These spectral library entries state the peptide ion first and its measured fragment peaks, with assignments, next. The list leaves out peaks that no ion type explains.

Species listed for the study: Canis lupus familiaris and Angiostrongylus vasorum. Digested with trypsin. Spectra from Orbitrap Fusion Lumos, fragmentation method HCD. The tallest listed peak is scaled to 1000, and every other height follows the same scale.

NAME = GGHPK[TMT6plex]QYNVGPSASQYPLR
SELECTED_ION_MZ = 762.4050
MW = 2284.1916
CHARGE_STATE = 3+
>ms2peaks
1075.55   1000 [y10]
252.11   954 [b3]
110.07   563 [immonium H]
1018.05   551 [y16++ iso1]
1018.53   497 [y9]
234.10   409 [b3-H2O]
860.48   396 [int(PK[TMT6plex]QYN)]
1288.66   369 [y12]
1017.55   343 [y16++]
1174.62   296 [y11]
921.48   292 [y8]
556.29   292 [b8++]
224.11   292 [a3]
230.17   282 [whole tag]
455.32   279 [int(PK[TMT6plex])]
175.12   225 [y1]
385.26   218 [y3]
583.38   214 [int(PK[TMT6plex]Q)]
368.23   213 [y3-NH3]
353.71   213 [b5++]
1452.72   206 [y13 iso1]
1451.72   194 [y13]
417.74   144 [b6++]
1009.54   119 [y16-NH3++ iso1]
959.55   117 [int(PK[TMT6plex]QYNV)]
605.83   114 [b9++]
746.44   111 [int(PK[TMT6plex]QY)]
499.27   108 [b7++]
548.32   99 [y4]
634.34   92 [b10++]
547.78   90 [b8-NH3++]
834.44   83 [y7]
1058.53   82 [y10-NH3]
1111.58   81 [b8]
1009.04   80 [y16-NH3++]
235.12   69 [int(HP)]
490.27   69 [b7-H2O++]
1562.77   62 [y14-NH3]
211.14   62 [int(PL)]
Confidence: almost certain

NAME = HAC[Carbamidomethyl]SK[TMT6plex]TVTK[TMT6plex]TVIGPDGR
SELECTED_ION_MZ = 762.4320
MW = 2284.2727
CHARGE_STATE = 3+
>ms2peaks
232.14   1000 [y2]
1028.08   340 [b15++ iso1]
209.10   279 [b2]
230.17   277 [whole tag]
1039.59   180 [y15++ iso1]
501.24   177 [y5]
836.48   172 [b11++]
1027.58   154 [b15++]
181.11   151 [a2]
736.42   138 [b9++]
1039.09   129 [y15++]
110.07   125 [immonium H]
786.95   94 [b10++]
614.32   90 [y6]
893.02   81 [b12++]
175.12   73 [y1]
814.43   72 [y8]
1273.74   68 [y10 iso1]
1013.55   67 [b7]
158.09   63 [y1-NH3]
756.43   62 [precursor-H2O+++]
813.42   57 [b5]
693.06   52 [y15+++]
484.21   50 [y5-NH3]
1272.74   47 [y10]
215.11   43 [y2-NH3]
Confidence: almost certain

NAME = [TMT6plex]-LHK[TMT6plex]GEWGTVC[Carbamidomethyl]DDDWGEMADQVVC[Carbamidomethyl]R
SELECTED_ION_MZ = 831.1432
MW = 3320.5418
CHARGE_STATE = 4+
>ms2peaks
986.48   1000 [b13++]
159.09   495 [immonium W]
847.41   463 [y7]
1164.51   434 [y10]
776.37   432 [y6]
978.45   361 [y8]
661.34   336 [y5]
684.39   302 [b8++]
733.93   261 [b9++]
675.39   240 [b8-H2O++]
434.22   226 [y3]
928.97   202 [b12++]
871.46   202 [b11++]
335.15   169 [y2]
633.87   162 [b7++]
533.29   155 [y4]
1107.49   144 [y9]
512.32   140 [b5++]
175.12   126 [y1]
230.17   123 [whole tag]
1108.03   115 [b15++]
1172.56   110 [b16++]
605.36   97 [b6++]
644.32   93 [y5-NH3]
739.02   89 [b15+++]
977.48   86 [b13-H2O++]
318.12   86 [y2-NH3]
343.25   81 [b1]
506.12   80 [int(C[Carbamidomethyl]DDD)]
657.99   77 [b13+++]
1023.63   67 [b5]
724.92   64 [b9-H2O++]
813.94   61 [b10++]
480.31   57 [b2]
187.07   52 [int(GE)]
244.09   52 [int(DQ)]
315.13   51 [int(ADQ)]
133.04   47 [immonium C(cam)]
1350.59   47 [y11]
391.09   45 [int(C[Carbamidomethyl]DD)]
1146.50   44 [y10-H2O]
104.05   43 [immonium M]
417.19   42 [y3-NH3]
260.11   42 [int(VC[Carbamidomethyl])]
419.29   38 [b3++]
318.11   38 [int(GEM)]
203.08   35 [int(MA)]
Confidence: almost certain

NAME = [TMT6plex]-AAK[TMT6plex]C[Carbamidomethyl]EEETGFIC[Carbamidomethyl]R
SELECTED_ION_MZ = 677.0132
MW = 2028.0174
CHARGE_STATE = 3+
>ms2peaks
230.17   1000 [whole tag]
717.87   616 [b9++]
175.12   399 [y1]
791.40   373 [b10++]
318.12   328 [y2-NH3]
638.83   289 [b7++]
574.31   284 [b6++]
753.37   263 [y6]
301.21   253 [b1]
1301.53   208 [y10 iso1]
864.91   203 [y12++]
509.79   199 [b5++]
1300.52   188 [y10]
689.35   172 [b8++]
882.41   164 [y7]
652.32   161 [y5]
1011.45   123 [y8]
847.95   122 [b11++]
829.90   118 [y11++ iso1]
273.21   97 [a1]
372.24   96 [b2]
829.40   85 [y11++]
1140.49   81 [y9]
112.09   79 [immonium R-NH3]
120.08   78 [immonium F]
Confidence: almost certain